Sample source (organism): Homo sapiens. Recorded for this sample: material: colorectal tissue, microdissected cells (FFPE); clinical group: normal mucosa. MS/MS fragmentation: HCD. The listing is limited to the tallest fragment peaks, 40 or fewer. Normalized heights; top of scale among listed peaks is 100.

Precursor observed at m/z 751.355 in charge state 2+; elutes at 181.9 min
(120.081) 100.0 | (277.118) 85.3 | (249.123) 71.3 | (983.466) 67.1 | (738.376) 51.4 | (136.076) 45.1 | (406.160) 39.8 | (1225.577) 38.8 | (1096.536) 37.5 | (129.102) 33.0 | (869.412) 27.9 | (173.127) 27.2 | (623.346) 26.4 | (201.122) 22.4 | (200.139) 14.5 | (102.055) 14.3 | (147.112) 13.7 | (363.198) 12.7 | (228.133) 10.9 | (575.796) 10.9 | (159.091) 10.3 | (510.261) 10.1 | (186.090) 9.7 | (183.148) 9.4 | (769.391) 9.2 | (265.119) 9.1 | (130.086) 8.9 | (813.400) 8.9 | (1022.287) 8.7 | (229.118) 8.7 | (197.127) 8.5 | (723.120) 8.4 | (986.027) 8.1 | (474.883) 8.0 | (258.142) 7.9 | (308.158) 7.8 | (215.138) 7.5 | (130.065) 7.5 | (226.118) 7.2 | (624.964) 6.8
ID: FEELNMDLFRST
Probability: 0.99
Mods: none | Backbone bonds with an ion: 8 of 11 | Source protein: Endoplasmic reticulum chaperone BiP (HSPA5, P11021) | Organism: Homo sapiens
Peaks accounted for: y3 = 363.198; y4 = 510.261; y5 = 623.346; y6 = 738.376; y7 = 869.412; y8 = 983.466; y9 = 1096.536; y10 = 1225.577; b2 = 277.118; b3 = 406.160; y1-H2O = 102.055; a2 = 249.123; int(LN-CO) = 200.139; int(DL-CO) = 201.122; int(LN) = 228.133; int(DL) = 229.118; imm(F) = 120.081